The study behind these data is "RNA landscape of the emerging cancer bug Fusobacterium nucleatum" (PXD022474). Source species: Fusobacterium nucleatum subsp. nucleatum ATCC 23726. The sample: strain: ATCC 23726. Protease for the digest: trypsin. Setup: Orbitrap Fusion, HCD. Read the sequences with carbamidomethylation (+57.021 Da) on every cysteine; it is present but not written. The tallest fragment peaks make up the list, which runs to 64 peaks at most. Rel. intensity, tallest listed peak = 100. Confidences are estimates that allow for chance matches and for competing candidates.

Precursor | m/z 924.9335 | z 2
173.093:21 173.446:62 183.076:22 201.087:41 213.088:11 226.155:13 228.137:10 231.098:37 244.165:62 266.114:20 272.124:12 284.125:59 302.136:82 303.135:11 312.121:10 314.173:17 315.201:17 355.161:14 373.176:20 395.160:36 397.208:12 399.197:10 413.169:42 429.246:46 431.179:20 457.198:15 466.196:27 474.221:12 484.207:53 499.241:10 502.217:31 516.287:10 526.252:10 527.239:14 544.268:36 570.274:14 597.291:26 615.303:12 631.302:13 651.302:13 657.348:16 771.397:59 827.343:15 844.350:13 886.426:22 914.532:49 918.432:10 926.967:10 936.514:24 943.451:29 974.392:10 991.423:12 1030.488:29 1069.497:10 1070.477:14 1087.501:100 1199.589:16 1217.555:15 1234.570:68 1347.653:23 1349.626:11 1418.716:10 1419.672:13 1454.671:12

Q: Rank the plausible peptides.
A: EATEALFGSGN[Deamidated]NLDNAPK (95%); or EATEALFGSGNN[Deamidated]LDNAPK (5%)

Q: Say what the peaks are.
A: y11 (1087.501), b3 (302.136), y12 (1234.570), y2 (244.165), b3-18 (284.125), y7 (771.397), b5-18 (484.207), y4 (429.246), b4-18 (413.169), b2 (201.087), TE internal (231.098), y5 (544.268), b5 (502.217), y10 (1030.488), y9 (943.451), b6-18 (597.291), y13 (1347.653), b2-18 (183.076), y8 (886.426), a2 (173.093), b4 (431.179), y3 (315.201), EAL internal (314.173), y6 (657.348), y12-17 (1217.555), y5-17 (527.239), y11-17 (1070.477), y2-18 (226.155), a5 (474.221), b6 (615.303), TE-18 internal (213.088), y11-18 (1069.497), y5-18 (526.252), y14 (1418.716)

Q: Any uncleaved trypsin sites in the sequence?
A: Missed cleavages: none.